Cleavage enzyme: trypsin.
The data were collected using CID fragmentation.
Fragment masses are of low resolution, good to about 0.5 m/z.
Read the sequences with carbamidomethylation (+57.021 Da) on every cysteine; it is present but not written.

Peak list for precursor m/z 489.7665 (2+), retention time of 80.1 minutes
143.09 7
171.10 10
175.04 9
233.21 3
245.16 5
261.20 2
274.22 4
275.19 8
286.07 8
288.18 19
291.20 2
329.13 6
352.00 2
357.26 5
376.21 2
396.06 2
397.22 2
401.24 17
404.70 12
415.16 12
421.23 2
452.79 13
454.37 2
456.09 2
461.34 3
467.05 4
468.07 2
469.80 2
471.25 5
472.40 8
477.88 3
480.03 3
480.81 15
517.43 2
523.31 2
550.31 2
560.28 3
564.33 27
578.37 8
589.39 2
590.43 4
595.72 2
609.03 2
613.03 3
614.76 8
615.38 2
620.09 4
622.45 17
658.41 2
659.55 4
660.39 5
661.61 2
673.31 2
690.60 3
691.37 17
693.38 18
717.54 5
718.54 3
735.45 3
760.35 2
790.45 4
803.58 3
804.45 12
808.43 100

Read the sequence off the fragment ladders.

Converting the precursor at m/z 489.7665 (2+) to neutral mass gives 977.518 Da.

y-ion series, C-terminus onward, starting at 19.018 (water plus a proton):
y1 175.04: +156.02 = R
y2 288.18: +113.14 = L/I
y3 401.24: +113.06 = L/I
y4 564.33: +163.09 = Y
y5 693.38: +129.05 = E
y6 808.43: +115.05 = D
The gap from the last y ion to the whole peptide (MH+) is 170.10, which corresponds to possibly A + V, or G + L/I

b ladder, starting at 1.007 for a proton, read from the N-terminus:
b2 171.10: +170.09 = possibly A + V, or G + L/I
b3 286.07: +114.97 = D
b4 415.16: +129.09 = E
b5 578.37: +163.21 = Y
b6 691.37: +113.00 = L/I
b7 804.45: +113.08 = L/I
Whole peptide (MH+, less water) minus the last b ion: 156.07 = R

These singly charged ions give only part of the sequence: <gap 170.09>DEYLLR. Each L may be isoleucine.

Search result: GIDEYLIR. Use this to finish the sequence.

GI weighs 170.106, for the gap of 170.09.
Its calculated mass is 977.518 Da, and the precursor gives 977.518.

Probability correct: 99%
Assigned peaks:
* 143.09 = a2
* 171.10 = b2
* 175.04 = y1
* 286.07 = b3
* 288.18 = y2
* 397.22 = b4-H2O
* 401.24 = y3
* 404.70 = y6++
* 415.16 = b4
* 480.81 = p-H2O++
* 560.28 = b5-H2O
* 564.33 = y4
* 578.37 = b5
* 673.31 = b6-H2O
* 691.37 = b6
* 693.38 = y5
* 790.45 = y6-H2O
* 804.45 = b7
* 808.43 = y6